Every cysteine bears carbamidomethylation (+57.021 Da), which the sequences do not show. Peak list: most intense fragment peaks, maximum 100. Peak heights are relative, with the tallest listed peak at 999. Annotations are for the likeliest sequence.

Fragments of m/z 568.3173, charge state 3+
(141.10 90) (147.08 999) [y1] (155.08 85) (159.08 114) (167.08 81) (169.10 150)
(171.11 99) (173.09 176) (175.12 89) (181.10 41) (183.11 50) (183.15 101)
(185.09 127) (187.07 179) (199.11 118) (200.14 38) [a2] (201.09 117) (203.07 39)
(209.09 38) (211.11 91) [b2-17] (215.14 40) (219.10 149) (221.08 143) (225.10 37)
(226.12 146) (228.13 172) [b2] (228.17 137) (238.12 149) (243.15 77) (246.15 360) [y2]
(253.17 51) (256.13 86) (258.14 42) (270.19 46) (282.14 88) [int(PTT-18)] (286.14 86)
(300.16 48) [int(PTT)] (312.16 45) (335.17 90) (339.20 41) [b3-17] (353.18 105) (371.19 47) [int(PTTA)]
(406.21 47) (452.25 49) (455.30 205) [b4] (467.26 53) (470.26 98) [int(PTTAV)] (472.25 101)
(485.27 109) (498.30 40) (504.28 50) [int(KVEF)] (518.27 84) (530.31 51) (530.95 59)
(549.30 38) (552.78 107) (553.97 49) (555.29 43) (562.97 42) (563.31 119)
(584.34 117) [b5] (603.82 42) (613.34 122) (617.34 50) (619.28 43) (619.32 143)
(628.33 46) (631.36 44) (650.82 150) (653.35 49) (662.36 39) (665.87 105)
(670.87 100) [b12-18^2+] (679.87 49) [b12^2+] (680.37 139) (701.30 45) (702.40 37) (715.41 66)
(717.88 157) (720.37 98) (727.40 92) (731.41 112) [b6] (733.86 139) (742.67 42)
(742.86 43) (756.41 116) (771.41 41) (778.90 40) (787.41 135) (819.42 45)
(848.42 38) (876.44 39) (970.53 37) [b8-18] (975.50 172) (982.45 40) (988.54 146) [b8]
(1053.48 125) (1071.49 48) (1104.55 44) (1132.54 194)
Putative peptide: LNKVEFKEPTTAVVQ (0.99)
Modifications: none
Theoretical neutral mass: 1701.9301 Da
Explained intensity: 29%
Cleavages seen: 8 of 14
Organism: Francisella tularensis
Measured neutral mass: 1701.930 Da

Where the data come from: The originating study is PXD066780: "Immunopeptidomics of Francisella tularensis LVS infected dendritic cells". Was there a digestion step? No, the peptides were measured without protease treatment. Recorded on Q Exactive.